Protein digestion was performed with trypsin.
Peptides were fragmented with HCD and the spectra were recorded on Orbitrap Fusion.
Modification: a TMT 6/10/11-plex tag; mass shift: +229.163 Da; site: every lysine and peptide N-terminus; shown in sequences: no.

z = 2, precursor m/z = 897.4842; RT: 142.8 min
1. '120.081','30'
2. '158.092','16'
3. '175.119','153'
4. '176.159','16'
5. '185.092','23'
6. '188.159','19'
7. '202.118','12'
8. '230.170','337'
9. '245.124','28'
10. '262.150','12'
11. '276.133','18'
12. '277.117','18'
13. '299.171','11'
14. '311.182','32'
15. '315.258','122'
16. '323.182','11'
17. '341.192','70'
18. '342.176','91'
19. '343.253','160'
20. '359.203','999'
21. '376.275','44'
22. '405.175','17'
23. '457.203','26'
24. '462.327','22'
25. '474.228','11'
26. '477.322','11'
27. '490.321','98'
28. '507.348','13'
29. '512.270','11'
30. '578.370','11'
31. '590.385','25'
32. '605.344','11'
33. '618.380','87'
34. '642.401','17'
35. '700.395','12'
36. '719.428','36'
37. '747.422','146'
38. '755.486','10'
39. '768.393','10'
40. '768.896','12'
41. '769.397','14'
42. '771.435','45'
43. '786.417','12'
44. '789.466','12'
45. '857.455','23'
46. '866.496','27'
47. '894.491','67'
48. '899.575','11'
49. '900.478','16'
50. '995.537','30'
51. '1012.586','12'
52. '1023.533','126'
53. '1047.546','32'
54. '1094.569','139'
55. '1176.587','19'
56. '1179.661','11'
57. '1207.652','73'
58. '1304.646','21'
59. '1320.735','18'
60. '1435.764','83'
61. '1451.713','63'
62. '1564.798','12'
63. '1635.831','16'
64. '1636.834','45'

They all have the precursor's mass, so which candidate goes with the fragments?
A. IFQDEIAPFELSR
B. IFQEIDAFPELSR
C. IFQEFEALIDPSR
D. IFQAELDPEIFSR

Candidate C.

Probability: 0.99
Explained peaks:
mz,ion
120.081,F immonium
158.092,y1-NH3
175.119,y1
185.092,PS internal
230.170,intact tag
245.124,y2-NH3
262.150,y2
276.133,FQ internal
277.117,EF internal
315.258,a1
341.192,y3-H2O
342.176,y3-NH3
343.253,b1
359.203,y3
405.175,FQE internal
457.203,y4-NH3
462.327,a2
474.228,y4
490.321,b2
590.385,a3
618.380,b3
700.395,y6
719.428,a4
747.422,b4
771.435,y7
866.496,a5
894.491,b5
900.478,y8
995.537,a6
1023.533,b6
1047.546,y9
1094.569,b7
1176.587,y10
1179.661,a8
1207.652,b8
1304.646,y11
1320.735,b9
1435.764,b10
1451.713,y12